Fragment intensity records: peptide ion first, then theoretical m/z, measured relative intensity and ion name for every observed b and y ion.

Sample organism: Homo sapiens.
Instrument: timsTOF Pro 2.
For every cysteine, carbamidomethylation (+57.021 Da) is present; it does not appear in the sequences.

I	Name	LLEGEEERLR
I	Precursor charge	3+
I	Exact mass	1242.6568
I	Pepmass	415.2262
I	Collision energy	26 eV
#Ion m/z,RelativeIntensity,Annotation
227.175,20,b(2)
287.177,32,y(4)(2+)
288.203,11,y(2)
351.698,11,y(5)(2+)
416.220,12,y(6)(2+)
444.304,4,y(3)
444.730,47,y(7)(2+)
509.252,88,y(8)(2+)
542.282,3,b(5)
565.794,100,y(9)(2+)
702.389,3,y(5)
888.453,13,y(7)
1017.496,10,y(8)

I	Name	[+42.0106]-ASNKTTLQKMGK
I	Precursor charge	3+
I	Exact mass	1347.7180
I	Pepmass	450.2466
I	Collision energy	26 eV
#Ion m/z,RelativeIntensity,Annotation
204.134,33,y(2)
335.175,100,y(3)
443.225,27,b(4)
463.270,69,y(4)
544.273,12,b(5)
906.508,52,y(8)

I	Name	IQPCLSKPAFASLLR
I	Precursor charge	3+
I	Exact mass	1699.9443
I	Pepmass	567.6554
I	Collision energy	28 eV
#Ion m/z,RelativeIntensity,Annotation
488.319,14,y(4)
601.866,40,y(11)(2+)
681.882,100,y(12)(2+)
706.425,29,y(6)
730.408,14,y(13)(2+)
874.515,86,y(8)
1002.609,32,y(9)
1089.641,13,y(10)

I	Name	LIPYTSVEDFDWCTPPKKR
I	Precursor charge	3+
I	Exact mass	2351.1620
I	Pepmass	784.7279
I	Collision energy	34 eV
#Ion m/z,RelativeIntensity,Annotation
528.362,55,y(4)
536.790,80,y(8)(2+)
588.339,56,b(5)
594.303,10,y(9)(2+)
625.414,21,y(5)
667.837,77,y(10)(2+)
726.462,39,y(6)
789.872,37,y(12)(2+)
839.406,45,y(13)(2+)
882.922,11,y(14)(2+)
886.493,21,y(7)
903.482,44,b(8)
933.446,100,y(15)(2+)
1014.978,20,y(16)(2+)
1018.509,14,b(9)
1063.504,55,y(17)(2+)
1072.572,22,y(8)
1334.667,42,y(10)

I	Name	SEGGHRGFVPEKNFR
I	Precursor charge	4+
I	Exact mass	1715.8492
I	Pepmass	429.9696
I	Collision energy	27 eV
#Ion m/z,RelativeIntensity,Annotation
217.082,40,b(2)
322.187,38,y(2)
395.714,15,y(6)(2+)
436.230,39,y(3)
468.184,18,b(5)
547.293,51,y(9)(2+)
564.325,100,y(4)
577.273,8,b(11)(2+)
641.320,8,b(12)(2+)
681.306,17,b(7)
693.368,56,y(5)
693.873,24,y(11)(2+)
698.342,8,b(13)(2+)
790.421,63,y(6)
889.489,17,y(7)
927.443,18,b(9)
1036.557,7,y(8)

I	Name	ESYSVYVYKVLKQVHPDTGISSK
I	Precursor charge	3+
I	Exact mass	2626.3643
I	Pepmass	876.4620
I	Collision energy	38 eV
#Ion m/z,RelativeIntensity,Annotation
234.145,54,y(2)
321.177,22,y(3)
380.145,13,b(3)
467.177,11,b(4)
471.238,54,y(9)(2+)
566.246,25,b(5)
584.801,44,y(11)(2+)
592.330,22,y(6)
729.309,34,b(6)
730.395,39,b(12)(2+)
794.424,42,b(13)(2+)
804.410,62,y(8)
818.973,51,y(15)(2+)
828.377,11,b(7)
900.504,26,y(16)(2+)
912.488,61,b(15)(2+)
941.469,39,y(9)
1031.570,100,y(18)(2+)
1040.537,29,y(10)
1081.104,25,y(19)(2+)
1124.620,35,y(20)(2+)
1154.105,11,b(20)(2+)
1168.596,24,y(11)
1241.137,59,b(22)(2+)
1249.668,68,y(22)(2+)
1296.691,11,y(12)
1331.688,20,b(11)
1459.783,39,b(12)

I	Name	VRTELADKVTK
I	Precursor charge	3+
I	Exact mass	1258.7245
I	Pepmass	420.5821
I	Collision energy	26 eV
#Ion m/z,RelativeIntensity,Annotation
248.160,23,y(2)
300.179,36,b(5)(2+)
347.229,37,y(3)
475.324,44,y(4)
486.267,65,b(4)
506.793,100,b(9)(2+)
557.317,58,b(10)(2+)
590.351,12,y(5)
599.351,92,b(5)
661.388,23,y(6)
670.388,23,b(6)
785.415,43,b(7)

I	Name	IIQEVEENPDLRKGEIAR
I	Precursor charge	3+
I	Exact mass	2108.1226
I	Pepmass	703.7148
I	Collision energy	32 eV
#Ion m/z,RelativeIntensity,Annotation
355.234,68,b(3)
471.796,59,y(8)(2+)
484.277,13,b(4)
545.304,33,y(5)
577.836,54,y(10)(2+)
634.857,46,y(11)(2+)
699.378,30,y(12)(2+)
763.900,12,y(13)(2+)
813.434,54,y(14)(2+)
877.955,41,y(15)(2+)
941.984,100,y(16)(2+)
942.584,23,y(8)

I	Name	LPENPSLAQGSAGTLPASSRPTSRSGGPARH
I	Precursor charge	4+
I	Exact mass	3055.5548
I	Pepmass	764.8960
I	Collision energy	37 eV
#Ion m/z,RelativeIntensity,Annotation
480.268,69,y(4)
537.289,72,y(5)
639.842,46,y(12)(2+)
762.393,91,y(15)(2+)
867.461,11,y(17)(2+)
1025.531,100,y(21)(2+)
1222.606,11,b(13)
1253.647,65,y(26)(2+)
1323.654,10,b(14)
1359.195,62,y(28)(2+)
1436.738,10,b(15)

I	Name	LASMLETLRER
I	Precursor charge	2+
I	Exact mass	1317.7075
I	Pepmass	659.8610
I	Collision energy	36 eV
#Ion m/z,RelativeIntensity,Annotation
272.160,100,b(3)
403.201,74,b(4)
460.263,30,y(3)
573.347,83,y(4)
674.394,71,y(5)
803.437,41,y(6)
916.521,18,y(7)
1015.560,76,b(9)
1134.594,74,y(9)
1205.631,32,y(10)